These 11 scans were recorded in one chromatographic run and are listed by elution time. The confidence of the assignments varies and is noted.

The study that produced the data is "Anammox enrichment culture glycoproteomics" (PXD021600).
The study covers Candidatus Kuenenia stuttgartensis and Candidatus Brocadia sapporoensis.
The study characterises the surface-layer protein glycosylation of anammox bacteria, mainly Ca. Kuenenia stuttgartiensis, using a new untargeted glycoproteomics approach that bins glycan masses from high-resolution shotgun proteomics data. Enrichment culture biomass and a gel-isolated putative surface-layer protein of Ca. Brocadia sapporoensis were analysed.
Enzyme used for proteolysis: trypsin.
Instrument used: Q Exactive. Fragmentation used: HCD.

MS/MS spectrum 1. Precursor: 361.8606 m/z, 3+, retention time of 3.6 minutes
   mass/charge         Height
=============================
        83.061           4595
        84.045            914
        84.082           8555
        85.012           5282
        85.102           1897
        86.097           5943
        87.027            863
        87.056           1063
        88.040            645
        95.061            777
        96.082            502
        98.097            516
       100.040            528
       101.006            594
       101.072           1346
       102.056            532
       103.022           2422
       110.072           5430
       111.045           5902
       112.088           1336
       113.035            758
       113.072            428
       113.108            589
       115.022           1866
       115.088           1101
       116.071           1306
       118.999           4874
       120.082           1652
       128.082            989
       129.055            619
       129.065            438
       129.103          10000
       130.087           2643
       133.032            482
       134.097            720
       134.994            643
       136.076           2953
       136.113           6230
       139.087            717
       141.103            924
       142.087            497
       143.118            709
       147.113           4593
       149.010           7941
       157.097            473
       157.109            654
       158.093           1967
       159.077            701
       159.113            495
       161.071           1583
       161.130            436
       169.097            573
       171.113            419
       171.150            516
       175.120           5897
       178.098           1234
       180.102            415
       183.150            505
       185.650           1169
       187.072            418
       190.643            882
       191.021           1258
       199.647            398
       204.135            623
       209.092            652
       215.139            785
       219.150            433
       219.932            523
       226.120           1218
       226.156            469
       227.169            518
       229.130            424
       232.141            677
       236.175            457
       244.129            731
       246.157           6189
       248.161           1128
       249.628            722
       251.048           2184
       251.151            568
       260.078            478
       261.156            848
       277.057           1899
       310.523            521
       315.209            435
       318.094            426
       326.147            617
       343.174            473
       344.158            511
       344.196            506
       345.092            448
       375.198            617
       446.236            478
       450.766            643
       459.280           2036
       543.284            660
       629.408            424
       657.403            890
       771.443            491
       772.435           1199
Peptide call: none found

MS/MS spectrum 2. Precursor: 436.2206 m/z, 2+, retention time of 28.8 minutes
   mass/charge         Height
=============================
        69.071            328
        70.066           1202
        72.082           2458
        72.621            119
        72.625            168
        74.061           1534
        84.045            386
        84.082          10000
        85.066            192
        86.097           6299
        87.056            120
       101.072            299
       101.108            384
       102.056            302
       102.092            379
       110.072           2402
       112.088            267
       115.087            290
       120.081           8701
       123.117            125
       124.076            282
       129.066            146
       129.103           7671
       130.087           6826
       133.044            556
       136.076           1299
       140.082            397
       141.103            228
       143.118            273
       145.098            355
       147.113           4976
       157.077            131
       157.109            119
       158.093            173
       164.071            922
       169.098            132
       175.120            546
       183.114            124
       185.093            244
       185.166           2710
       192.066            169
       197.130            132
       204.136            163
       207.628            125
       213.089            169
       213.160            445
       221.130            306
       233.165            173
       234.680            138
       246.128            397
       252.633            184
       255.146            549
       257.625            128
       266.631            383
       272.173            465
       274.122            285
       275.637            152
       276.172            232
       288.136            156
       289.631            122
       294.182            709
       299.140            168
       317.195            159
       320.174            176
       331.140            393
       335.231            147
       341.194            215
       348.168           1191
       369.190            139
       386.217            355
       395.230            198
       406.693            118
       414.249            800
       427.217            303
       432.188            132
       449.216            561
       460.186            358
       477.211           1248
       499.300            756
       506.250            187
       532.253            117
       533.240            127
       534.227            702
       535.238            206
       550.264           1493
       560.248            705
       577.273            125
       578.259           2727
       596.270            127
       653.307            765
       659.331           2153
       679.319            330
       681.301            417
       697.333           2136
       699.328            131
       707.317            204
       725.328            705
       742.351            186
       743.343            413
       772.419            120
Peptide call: unidentified

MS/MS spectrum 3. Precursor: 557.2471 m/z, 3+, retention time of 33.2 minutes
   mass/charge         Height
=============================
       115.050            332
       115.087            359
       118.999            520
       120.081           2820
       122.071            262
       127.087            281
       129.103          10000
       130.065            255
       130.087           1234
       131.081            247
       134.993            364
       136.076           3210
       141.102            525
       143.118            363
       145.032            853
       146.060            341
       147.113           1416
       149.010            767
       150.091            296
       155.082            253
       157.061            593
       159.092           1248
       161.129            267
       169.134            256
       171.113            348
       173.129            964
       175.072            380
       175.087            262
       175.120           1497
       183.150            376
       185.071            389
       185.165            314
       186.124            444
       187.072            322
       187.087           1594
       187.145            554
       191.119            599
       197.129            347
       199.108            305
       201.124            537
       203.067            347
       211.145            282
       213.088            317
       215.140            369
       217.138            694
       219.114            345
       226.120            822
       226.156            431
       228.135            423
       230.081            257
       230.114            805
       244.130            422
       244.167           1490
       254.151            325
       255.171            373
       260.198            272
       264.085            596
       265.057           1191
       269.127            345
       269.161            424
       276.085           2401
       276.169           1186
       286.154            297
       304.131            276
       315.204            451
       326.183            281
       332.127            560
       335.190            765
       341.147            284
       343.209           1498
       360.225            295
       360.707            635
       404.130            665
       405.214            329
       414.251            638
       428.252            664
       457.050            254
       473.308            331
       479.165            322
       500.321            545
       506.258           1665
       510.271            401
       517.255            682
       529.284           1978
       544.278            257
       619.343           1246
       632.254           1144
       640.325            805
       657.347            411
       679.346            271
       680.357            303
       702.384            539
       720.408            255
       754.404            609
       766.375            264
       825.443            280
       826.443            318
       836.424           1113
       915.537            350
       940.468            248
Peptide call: unknown

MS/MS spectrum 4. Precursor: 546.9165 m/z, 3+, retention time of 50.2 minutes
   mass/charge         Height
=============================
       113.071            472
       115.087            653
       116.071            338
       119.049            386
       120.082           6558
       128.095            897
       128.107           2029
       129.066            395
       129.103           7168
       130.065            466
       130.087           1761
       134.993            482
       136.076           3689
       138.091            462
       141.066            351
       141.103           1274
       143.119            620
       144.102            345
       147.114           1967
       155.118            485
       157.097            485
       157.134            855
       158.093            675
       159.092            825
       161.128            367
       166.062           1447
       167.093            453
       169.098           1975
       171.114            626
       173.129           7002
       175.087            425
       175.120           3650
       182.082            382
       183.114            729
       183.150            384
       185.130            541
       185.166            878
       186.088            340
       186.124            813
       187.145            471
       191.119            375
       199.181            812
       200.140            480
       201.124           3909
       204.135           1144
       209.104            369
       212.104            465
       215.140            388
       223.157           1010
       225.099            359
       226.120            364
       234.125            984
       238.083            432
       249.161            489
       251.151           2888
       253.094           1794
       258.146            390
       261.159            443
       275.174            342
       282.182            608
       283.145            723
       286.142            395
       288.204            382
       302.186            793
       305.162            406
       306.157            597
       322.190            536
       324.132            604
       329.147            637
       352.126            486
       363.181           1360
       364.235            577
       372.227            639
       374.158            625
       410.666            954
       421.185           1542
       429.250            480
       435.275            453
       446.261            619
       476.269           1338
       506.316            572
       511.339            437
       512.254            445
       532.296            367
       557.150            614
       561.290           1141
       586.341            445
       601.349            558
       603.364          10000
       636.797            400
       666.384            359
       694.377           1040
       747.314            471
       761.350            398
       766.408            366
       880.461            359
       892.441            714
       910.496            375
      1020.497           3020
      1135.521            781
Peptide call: not identified

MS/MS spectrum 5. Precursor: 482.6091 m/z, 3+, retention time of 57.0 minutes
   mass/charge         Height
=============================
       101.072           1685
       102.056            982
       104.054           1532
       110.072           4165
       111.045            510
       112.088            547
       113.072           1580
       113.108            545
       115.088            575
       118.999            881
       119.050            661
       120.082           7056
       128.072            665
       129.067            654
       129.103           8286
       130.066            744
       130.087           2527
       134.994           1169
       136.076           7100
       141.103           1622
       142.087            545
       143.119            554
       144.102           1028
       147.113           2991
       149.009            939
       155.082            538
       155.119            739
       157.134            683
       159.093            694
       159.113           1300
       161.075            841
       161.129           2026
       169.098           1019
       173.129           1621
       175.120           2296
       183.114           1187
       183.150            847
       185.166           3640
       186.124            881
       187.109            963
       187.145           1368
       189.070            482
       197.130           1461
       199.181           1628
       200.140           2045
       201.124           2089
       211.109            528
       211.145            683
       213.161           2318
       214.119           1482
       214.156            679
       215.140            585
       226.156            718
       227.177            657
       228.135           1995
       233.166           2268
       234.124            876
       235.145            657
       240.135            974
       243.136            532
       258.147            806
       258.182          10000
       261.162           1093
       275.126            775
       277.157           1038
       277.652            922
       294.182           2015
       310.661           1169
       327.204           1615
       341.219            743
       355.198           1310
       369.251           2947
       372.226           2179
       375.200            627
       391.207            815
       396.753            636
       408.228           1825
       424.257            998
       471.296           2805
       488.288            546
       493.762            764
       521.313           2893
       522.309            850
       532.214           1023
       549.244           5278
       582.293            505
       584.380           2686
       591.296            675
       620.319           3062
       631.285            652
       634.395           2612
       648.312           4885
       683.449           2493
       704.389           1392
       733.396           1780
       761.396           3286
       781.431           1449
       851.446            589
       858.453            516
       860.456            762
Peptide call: QKQDVNVLLNFK
Confidence: 80%
Assignments: 147.113 = y1, 294.182 = y2, 408.228 = y3, 521.313 = y4, 261.162 = y4++, 634.395 = y5, 424.257 = y7++, 129.103 = y1-H2O, 130.087 = y1-NH3, 277.157 = y2-NH3, 240.135 = b2-NH3, 582.293 = b5-NH3, 101.072 = a1, 120.082 = imm F

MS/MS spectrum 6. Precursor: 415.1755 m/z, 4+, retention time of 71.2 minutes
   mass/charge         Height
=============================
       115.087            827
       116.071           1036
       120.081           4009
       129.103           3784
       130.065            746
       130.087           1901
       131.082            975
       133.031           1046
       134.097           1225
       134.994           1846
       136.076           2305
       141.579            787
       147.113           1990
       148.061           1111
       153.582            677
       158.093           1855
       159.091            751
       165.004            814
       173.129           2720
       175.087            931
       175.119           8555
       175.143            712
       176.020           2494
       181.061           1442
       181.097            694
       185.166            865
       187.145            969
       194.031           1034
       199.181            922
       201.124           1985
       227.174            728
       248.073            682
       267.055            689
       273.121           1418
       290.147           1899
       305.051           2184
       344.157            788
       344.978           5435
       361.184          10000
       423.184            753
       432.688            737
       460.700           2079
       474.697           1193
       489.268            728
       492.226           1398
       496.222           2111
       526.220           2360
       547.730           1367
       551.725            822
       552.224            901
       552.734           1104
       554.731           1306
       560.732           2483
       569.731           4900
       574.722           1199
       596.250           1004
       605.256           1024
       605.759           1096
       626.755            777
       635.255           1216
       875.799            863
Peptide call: not identified

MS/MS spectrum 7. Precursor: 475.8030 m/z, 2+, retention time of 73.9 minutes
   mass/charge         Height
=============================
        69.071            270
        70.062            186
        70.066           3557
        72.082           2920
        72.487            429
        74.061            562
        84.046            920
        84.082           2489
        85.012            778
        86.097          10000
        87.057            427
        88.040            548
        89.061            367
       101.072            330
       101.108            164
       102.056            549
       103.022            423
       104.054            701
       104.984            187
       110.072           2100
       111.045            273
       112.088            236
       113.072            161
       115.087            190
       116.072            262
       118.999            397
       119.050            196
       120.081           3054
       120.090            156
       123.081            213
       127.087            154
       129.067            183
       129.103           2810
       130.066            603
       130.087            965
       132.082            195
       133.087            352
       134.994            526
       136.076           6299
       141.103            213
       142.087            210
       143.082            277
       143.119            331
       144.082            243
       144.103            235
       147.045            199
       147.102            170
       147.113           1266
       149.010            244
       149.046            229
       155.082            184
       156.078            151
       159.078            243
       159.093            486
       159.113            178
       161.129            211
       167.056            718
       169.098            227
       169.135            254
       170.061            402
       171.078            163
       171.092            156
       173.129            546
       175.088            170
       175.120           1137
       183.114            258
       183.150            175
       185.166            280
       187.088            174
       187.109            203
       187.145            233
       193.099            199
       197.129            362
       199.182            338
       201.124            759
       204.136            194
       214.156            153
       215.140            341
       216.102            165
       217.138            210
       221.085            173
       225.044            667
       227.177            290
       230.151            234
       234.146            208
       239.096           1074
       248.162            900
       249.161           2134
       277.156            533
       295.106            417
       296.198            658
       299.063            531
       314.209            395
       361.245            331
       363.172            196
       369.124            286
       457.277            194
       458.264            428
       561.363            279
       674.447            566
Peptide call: YLLSILTK
Confidence: 65%
Assignments: 147.113 = y1, 248.162 = y2, 361.245 = y3, 561.363 = y5, 674.447 = y6, 277.156 = b2, 129.103 = y1-H2O, 130.087 = y1-NH3, 230.151 = y2-H2O, 249.161 = a2, 296.198 = LLS-H2O internal, 314.209 = LLS internal, 74.061 = imm T, 84.082 = imm K-NH3, 86.097 = imm L/I, 101.108 = imm K, 136.076 = imm Y

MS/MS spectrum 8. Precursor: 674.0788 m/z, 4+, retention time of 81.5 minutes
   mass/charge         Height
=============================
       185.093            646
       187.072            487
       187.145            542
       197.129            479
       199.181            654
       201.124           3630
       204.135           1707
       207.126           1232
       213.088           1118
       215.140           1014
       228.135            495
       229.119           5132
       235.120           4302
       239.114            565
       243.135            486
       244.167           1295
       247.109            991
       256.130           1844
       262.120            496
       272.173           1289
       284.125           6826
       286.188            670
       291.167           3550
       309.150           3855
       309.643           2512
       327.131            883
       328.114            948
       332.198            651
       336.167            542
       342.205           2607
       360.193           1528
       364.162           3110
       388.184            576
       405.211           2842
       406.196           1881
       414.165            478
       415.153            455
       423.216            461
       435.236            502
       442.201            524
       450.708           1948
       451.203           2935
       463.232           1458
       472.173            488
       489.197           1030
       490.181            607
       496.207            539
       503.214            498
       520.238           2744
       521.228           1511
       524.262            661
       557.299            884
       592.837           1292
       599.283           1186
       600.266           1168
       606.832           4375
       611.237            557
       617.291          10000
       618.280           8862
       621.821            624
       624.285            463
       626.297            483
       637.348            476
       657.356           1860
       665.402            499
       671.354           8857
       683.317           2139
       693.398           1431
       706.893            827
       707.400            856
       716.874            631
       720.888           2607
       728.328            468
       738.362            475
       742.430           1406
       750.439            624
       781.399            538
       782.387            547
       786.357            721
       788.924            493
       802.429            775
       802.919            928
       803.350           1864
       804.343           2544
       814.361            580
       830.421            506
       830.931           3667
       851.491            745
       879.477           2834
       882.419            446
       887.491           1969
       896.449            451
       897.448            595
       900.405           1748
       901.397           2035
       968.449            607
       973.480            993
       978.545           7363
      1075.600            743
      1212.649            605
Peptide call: no confident match

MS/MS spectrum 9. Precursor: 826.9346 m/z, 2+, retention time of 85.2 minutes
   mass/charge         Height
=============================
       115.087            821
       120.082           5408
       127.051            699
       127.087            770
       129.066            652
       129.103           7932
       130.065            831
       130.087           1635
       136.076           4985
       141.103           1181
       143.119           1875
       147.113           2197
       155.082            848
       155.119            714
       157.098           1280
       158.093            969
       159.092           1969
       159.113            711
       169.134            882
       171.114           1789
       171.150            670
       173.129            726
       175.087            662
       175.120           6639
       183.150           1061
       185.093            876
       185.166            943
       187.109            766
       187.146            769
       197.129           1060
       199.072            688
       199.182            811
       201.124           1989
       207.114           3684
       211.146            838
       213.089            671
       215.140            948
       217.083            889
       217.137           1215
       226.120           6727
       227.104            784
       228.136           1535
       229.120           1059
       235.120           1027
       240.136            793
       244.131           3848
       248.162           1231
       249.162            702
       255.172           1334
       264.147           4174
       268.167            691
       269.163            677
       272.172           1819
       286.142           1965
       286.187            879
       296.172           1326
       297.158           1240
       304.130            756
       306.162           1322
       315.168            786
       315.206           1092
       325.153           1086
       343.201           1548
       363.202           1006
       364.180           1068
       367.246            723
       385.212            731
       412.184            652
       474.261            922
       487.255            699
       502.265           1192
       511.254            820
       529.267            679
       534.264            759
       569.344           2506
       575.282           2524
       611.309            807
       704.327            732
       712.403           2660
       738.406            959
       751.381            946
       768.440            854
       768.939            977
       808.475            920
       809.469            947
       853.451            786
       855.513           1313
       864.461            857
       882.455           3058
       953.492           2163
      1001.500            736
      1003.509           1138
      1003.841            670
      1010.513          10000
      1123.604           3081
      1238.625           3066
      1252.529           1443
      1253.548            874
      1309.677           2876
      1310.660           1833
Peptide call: no reliable match

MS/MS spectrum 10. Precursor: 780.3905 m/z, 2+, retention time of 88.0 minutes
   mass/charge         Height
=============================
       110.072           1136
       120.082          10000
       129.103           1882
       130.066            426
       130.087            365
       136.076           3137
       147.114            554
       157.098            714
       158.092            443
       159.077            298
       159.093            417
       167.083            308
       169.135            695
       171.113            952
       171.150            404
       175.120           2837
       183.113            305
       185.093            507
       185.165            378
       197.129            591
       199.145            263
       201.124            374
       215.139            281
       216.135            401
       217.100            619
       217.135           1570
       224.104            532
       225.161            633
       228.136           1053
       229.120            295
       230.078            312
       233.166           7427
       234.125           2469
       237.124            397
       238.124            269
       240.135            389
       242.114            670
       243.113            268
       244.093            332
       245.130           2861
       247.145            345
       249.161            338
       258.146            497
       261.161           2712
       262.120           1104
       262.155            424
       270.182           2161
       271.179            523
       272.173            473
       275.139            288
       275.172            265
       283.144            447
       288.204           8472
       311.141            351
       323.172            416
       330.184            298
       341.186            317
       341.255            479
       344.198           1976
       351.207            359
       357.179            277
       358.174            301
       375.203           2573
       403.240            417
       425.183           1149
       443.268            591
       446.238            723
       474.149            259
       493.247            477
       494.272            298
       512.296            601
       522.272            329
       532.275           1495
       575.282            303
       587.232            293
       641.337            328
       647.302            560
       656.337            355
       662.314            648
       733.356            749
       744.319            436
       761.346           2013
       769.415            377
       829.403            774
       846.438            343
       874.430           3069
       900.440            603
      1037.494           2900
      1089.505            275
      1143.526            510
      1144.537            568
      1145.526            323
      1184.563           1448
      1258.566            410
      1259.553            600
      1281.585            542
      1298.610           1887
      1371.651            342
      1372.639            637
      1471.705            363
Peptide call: FINFYLNDEDIR via the M+1 peak
Confidence: 90%
Assignments: 175.120 = y1, 288.204 = y2, 532.275 = y4, 647.302 = y5, 761.346 = y6, 874.430 = y7, 1037.494 = y8, 1184.563 = y9, 1298.610 = y10, 261.161 = b2, 375.203 = b3, 522.272 = b4, 158.092 = y1-NH3, 271.179 = y2-NH3, 744.319 = y6-NH3, 1281.585 = y10-NH3, 358.174 = b3-NH3, 233.166 = a2, 201.124 = DI-CO internal, 228.136 = IN internal, 229.120 = DI internal, 230.078 = ND internal, 234.125 = NF-CO internal, 262.120 = NF internal, 283.144 = FY-CO internal, 311.141 = FY internal, 425.183 = NFY internal, 474.149 = NDED internal, 120.082 = imm F, 136.076 = imm Y
Probable co-eluting peptide: VGTTYPFVVLDNEAGMEHLSR (3+, m/z 779.05): 157.098 = b2, 258.146 = b3, 512.296 = y4, 641.337 = y5, 829.403 = y7, 900.440 = y8, 1143.526 = y10

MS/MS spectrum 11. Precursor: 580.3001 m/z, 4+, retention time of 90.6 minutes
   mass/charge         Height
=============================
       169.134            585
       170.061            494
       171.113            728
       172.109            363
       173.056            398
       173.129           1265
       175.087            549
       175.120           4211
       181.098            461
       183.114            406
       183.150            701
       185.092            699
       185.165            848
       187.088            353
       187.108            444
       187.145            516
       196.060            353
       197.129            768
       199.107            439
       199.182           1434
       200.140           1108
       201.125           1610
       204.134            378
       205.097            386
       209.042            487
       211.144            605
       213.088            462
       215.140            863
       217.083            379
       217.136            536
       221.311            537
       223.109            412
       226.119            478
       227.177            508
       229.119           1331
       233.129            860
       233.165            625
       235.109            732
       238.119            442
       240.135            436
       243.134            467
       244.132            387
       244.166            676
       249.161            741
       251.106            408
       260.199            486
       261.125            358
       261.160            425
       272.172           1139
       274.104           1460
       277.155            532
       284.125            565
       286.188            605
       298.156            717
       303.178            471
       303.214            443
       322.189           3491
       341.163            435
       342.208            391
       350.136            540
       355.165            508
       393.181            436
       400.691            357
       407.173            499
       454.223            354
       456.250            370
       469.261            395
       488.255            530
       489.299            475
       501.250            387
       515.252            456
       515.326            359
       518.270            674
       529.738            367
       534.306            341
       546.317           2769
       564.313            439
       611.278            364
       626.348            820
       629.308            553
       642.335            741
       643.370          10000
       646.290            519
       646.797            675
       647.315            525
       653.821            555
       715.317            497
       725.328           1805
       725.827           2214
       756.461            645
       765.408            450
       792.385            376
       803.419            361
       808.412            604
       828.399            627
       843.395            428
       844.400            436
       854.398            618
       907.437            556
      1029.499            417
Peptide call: SADFWKHGEYLDLLPGWKR
Confidence: 99%
Assignments: 175.120 = y1, 303.214 = y2, 489.299 = y3, 546.317 = y4, 643.370 = y5, 322.189 = y5++, 756.461 = y6, 274.104 = b3, 529.738 = b9++, 611.278 = b10++, 725.328 = b12++, 286.188 = y2-NH3, 626.348 = y5-NH3, 854.398 = b7-H2O, 341.163 = PGW internal, 350.136 = GEY internal, 469.261 = PGWK internal, 725.827 = b12++ isotope